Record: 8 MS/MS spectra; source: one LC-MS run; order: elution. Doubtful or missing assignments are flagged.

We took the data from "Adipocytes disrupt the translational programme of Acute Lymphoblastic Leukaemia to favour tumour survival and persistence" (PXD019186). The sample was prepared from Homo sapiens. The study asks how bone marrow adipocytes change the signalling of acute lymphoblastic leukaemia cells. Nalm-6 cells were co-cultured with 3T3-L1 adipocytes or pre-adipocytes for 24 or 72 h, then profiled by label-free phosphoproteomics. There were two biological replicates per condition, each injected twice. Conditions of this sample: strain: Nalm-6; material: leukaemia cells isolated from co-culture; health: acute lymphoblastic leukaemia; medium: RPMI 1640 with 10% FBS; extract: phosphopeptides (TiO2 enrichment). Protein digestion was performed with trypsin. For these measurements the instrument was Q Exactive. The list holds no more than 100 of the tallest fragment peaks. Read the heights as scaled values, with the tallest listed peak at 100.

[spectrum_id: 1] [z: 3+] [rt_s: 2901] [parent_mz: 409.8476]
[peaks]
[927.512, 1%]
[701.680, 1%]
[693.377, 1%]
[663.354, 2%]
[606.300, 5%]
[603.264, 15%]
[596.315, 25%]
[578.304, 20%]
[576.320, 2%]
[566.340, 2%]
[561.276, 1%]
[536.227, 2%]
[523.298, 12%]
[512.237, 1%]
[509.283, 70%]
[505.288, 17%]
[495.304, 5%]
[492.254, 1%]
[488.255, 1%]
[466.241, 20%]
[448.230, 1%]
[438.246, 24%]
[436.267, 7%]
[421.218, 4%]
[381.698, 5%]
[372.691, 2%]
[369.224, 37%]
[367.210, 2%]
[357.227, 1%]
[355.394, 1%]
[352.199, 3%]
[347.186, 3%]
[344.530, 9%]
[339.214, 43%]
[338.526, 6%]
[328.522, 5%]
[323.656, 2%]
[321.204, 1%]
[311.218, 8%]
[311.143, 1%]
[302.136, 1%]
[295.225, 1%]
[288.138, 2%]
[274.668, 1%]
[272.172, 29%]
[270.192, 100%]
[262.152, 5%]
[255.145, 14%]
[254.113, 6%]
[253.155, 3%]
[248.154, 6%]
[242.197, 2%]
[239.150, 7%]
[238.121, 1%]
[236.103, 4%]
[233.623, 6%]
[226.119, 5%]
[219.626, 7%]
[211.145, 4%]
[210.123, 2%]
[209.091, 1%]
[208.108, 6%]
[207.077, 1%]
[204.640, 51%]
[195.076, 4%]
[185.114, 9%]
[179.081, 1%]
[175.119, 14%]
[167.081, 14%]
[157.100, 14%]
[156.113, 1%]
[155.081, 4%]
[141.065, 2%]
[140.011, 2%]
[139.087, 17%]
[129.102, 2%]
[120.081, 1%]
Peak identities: 175.119 y_1; 272.172 y_2; 369.224 y_3; 185.114 y_3²⁺; 536.227 y_4; 270.192 b_2; 311.143 b_5²⁺; 255.145 y_2-NH3; 352.199 y_3-NH3; 438.246 y_4-H3PO4; 219.626 y_4-H3PO4²⁺; 509.283 y_5-H3PO4; 596.315 y_6-H3PO4; 347.186 y_7-H3PO4²⁺; 339.214 b_3-H3PO4; 436.267 b_4-H3PO4; 523.298 b_5-H3PO4; 603.264 b_5-H2O; 262.152 b_5-H3PO4²⁺; 302.136 b_5-H2O²⁺; 242.197 a_2
Proposed sequence: RLS[+79.9663]PSAS[+79.9663]PPR
Certainty: confident, 99%
Could also be: n/a

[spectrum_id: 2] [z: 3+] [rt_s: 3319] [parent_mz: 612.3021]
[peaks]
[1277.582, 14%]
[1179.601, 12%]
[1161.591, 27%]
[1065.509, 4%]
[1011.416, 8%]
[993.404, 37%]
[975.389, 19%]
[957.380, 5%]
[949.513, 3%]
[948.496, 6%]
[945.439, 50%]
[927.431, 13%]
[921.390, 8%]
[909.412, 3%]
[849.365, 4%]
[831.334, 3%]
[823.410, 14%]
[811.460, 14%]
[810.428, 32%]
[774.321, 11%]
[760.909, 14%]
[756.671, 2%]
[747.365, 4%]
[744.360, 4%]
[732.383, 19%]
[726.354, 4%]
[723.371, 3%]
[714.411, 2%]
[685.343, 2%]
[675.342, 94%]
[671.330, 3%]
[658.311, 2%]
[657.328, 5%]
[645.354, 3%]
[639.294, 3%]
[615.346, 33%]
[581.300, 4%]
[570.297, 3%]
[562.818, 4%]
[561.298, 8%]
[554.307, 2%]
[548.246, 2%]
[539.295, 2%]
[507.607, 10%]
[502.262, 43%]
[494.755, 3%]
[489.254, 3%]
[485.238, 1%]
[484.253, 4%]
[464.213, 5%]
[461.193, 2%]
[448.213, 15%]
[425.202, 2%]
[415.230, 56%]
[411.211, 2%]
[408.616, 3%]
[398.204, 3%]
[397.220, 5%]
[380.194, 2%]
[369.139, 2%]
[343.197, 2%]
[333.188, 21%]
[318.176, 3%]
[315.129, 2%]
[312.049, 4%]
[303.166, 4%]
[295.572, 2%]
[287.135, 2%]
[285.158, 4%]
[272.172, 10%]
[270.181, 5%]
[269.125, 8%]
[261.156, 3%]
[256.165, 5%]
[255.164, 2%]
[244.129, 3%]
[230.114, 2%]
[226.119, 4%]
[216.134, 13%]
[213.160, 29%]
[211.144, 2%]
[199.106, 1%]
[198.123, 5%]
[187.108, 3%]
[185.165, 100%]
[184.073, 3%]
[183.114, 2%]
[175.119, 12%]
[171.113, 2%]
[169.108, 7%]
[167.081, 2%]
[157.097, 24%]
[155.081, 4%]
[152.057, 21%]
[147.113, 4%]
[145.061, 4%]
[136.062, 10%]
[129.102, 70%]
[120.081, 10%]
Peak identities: 147.113 y_1; 261.156 y_2; 318.176 y_3; 415.230 y_4; 502.262 y_5; 615.346 y_6; 714.411 y_7; 811.460 y_8; 1277.582 y_12; 639.294 y_12²⁺; 157.097 b_2; 256.165 b_3; 343.197 b_4; 244.129 y_2-NH3; 397.220 y_4-H2O; 398.204 y_4-NH3; 484.253 y_5-H2O; 485.238 y_5-NH3; 1179.601 y_12-H3PO4; 129.102 a_2; 269.125 PGN internal; 285.158 SSK-H2O internal; 303.166 SSK internal
Proposed sequence: VGVSSKPDSS[+79.9663]PVLSPGNK
Certainty: possible, 55%
Could also be: VGVSSKPDS[+79.9663]SPVLSPGNK - possible, 40%

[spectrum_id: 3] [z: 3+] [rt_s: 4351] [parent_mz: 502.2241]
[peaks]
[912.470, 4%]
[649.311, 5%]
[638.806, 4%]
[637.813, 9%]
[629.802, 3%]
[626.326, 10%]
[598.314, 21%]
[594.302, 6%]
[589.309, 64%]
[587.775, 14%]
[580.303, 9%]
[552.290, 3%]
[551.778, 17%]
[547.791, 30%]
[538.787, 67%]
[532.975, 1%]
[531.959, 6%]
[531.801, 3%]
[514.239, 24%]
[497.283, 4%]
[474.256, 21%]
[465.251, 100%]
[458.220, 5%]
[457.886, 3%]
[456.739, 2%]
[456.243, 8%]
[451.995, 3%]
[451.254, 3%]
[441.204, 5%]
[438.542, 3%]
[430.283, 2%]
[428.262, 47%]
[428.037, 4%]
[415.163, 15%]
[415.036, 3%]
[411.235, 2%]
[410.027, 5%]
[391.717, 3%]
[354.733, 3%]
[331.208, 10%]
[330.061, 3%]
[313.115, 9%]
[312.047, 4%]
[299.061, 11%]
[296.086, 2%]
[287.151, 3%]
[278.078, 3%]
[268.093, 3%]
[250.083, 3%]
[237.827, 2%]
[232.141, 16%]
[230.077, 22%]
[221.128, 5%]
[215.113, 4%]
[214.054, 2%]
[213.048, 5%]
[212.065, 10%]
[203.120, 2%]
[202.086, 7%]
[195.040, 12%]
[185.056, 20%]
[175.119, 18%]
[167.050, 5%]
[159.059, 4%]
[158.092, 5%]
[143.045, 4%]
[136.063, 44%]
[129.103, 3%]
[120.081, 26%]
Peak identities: 175.119 y_1; 232.141 y_2; 331.208 y_3; 428.262 y_4; 514.239 y_8²⁺; 587.775 y_9²⁺; 230.077 b_2; 158.092 y_1-NH3; 215.113 y_2-NH3; 411.235 y_4-NH3; 497.283 y_5-H3PO4; 626.326 y_6-H3PO4; 391.717 y_7-H3PO4²⁺; 465.251 y_8-H3PO4²⁺; 538.787 y_9-H3PO4²⁺; 589.309 y_10-H3PO4²⁺; 212.065 b_2-H2O; 213.048 b_2-NH3; 313.115 b_3-H2O; 552.290 TFFR internal; 120.081 imm. F
Proposed sequence: DNTFFRES[+79.9663]PVGR
Certainty: confident, 99%
Could also be: n/a

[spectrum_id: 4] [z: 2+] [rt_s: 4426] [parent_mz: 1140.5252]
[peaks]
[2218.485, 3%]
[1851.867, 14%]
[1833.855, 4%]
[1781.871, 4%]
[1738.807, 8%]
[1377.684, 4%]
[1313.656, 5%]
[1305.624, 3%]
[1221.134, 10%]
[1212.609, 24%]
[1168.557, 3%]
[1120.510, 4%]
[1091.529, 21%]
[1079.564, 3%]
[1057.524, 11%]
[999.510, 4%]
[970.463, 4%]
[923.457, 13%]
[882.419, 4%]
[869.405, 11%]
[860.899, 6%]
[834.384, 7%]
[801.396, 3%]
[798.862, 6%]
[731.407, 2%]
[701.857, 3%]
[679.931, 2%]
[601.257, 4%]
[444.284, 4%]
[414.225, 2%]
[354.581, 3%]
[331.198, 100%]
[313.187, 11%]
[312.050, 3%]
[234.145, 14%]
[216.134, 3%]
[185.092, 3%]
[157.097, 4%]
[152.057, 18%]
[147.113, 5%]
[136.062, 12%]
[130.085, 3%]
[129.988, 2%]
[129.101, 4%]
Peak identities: 147.113 y_1; 234.145 y_2; 331.198 y_3; 444.284 y_4; 1212.609 y_12; 1313.656 y_13; 185.092 b_2; 129.101 y_1-H2O; 130.085 y_1-NH3; 216.134 y_2-H2O; 313.187 y_3-H2O; 970.463 b_9-H3PO4; 1168.557 b_11-H3PO4; 798.862 b_15-H3PO4²⁺; 834.384 b_16-H3PO4²⁺; 1851.867 b_18-H3PO4; 157.097 a_2; 1091.529 precursor-H3PO4²⁺
Proposed sequence: SPS[+79.9663]TTYLHTPTPSEDAAIPSK
Certainty: unlikely, 35%
Could also be: SPST[+79.9663]TYLHTPTPSEDAAIPSK - unlikely, 25%; SPSTT[+79.9663]YLHTPTPSEDAAIPSK - unlikely, 20%; S[+79.9663]PSTTYLHTPTPSEDAAIPSK - unlikely, 20%

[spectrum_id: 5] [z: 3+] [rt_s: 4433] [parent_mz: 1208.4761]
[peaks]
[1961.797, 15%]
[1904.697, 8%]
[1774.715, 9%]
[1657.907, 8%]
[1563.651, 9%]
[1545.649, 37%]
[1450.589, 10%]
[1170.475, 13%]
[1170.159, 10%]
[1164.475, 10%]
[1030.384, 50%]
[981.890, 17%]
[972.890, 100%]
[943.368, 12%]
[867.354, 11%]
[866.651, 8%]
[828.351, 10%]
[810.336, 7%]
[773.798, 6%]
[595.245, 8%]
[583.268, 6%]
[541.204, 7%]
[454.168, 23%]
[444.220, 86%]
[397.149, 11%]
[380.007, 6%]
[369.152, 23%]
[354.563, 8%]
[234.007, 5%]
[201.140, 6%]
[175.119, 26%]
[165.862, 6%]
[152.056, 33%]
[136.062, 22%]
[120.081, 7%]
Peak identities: 175.119 y_1; 444.220 y_4; 397.149 b_4; 454.168 b_5; 541.204 b_6; 828.351 b_9; 943.368 b_10; 1450.589 b_15; 1563.651 b_16; 981.890 y_19-H3PO4²⁺; 810.336 b_9-H2O; 1545.649 b_16-H2O; 369.152 a_4; 595.245 PDTGSH internal; 120.081 imm. F
Proposed sequence: DSGHGSTSVDSEGFSIPDTGSHC[+57.0215]SSEYAASS[+79.9663]PGDR
Certainty: likely, 70%
Could also be: DSGHGSTSVDSEGFSIPDTGSHC[+57.0215]SSEYAAS[+79.9663]SPGDR - unlikely, 10%

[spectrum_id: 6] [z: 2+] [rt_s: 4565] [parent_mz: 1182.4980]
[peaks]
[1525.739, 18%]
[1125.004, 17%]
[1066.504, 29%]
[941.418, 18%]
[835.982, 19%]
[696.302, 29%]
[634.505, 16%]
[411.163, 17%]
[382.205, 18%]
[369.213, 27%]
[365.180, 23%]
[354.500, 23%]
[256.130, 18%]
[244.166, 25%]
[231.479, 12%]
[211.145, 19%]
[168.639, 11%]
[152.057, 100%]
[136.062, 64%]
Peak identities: 244.166 y_2; 411.163 y_3; 696.302 y_6; 211.145 b_2; 369.213 b_4; 941.418 b_10; 256.130 PAS internal
Proposed sequence: LPASPSGSEDLSSVSSS[+79.9663]PTSS[+79.9663]PK
Certainty: unlikely, 30%
Could also be: LPASPSGSEDLS[+79.9663]SVSSSPTSS[+79.9663]PK - unlikely, 10%; LPASPSGSEDLSS[+79.9663]VSSSPTSS[+79.9663]PK - unlikely, 10%; LPASPSGSEDLSSVS[+79.9663]SSPTSS[+79.9663]PK - unlikely, 10%

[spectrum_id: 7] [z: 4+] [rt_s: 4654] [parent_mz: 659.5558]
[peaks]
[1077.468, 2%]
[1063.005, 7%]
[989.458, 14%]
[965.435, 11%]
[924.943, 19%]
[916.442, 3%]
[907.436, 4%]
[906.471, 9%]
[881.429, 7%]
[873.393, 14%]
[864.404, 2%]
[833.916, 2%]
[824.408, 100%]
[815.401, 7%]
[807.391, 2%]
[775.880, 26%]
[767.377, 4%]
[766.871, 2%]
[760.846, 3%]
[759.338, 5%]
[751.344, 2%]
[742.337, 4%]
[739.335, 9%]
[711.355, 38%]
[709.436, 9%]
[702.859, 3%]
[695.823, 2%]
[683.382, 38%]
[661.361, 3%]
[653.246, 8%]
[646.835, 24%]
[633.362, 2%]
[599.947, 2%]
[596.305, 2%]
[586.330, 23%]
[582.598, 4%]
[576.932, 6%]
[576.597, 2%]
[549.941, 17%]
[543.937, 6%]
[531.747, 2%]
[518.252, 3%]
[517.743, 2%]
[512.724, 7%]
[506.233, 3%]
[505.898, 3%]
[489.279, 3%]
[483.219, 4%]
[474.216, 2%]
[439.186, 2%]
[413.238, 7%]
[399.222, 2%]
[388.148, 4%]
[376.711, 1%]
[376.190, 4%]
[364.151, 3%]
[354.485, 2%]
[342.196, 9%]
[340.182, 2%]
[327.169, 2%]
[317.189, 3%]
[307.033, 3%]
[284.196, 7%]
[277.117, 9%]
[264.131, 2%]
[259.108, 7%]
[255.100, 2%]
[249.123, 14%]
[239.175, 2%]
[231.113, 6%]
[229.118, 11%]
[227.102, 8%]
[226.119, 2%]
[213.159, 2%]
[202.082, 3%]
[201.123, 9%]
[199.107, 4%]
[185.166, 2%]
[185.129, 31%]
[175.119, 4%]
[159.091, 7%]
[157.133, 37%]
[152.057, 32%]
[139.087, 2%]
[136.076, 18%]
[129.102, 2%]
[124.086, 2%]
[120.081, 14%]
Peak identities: 175.119 y_1; 489.279 y_4; 586.330 y_5; 683.382 y_6; 342.196 y_6²⁺; 695.823 y_12²⁺; 873.393 y_15²⁺; 582.598 y_15³⁺; 185.129 b_2; 284.196 b_3; 413.238 b_4; 906.471 y_9-H3PO4; 646.835 y_12-H3PO4²⁺; 711.355 y_13-H3PO4²⁺; 751.344 y_13-H2O²⁺; 775.880 y_14-H3PO4²⁺; 824.408 y_15-H3PO4²⁺; 881.429 y_16-H3PO4²⁺; 924.943 y_17-H3PO4²⁺; 989.458 y_18-H3PO4²⁺; 1063.005 y_19-H3PO4²⁺; 157.133 a_2; 185.166 LV-CO internal; 199.107 PE-CO internal; 201.123 VE-CO internal; 202.082 SN internal; 213.159 LV internal; 227.102 PE internal; 229.118 VE internal; 249.123 EF-CO internal; 259.108 EF-H2O internal; 277.117 EF internal; 364.151 FES internal; 742.337 PEETRE internal; 120.081 imm. F
Proposed sequence: ALVEFESNPEETREPGS[+79.9663]PPSVQR
Certainty: confident, 98%
Could also be: n/a

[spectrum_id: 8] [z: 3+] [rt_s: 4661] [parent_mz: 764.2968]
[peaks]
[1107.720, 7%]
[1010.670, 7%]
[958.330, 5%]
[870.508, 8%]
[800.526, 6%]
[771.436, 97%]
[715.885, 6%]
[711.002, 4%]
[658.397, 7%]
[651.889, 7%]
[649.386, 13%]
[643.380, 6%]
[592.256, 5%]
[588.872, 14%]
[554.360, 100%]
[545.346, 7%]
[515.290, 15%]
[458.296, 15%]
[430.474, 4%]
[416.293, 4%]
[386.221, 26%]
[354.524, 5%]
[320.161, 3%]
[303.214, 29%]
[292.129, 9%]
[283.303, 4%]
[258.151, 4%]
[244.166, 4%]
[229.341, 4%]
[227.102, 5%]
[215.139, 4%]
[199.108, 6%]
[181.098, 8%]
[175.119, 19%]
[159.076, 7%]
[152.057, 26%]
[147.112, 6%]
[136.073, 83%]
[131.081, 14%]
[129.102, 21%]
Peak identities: 175.119 y_1; 303.214 y_2; 416.293 y_3; 545.346 y_4; 771.436 y_6; 386.221 y_6²⁺; 870.508 y_7; 159.076 b_2; 131.081 a_2; 199.108 PE-CO internal; 227.102 PE internal; 292.129 YQ internal; 136.073 imm. Y
Proposed sequence: SAYQEYDS[+79.9663]DS[+79.9663]DVPEELKR
Certainty: unlikely, 20%
Could also be: SAYQEY[+79.9663]DS[+79.9663]DSDVPEELKR - unlikely, 15%; SAYQEY[+79.9663]DSDS[+79.9663]DVPEELKR - unlikely, 15%; SAY[+79.9663]QEYDS[+79.9663]DSDVPEELKR - unlikely, 10%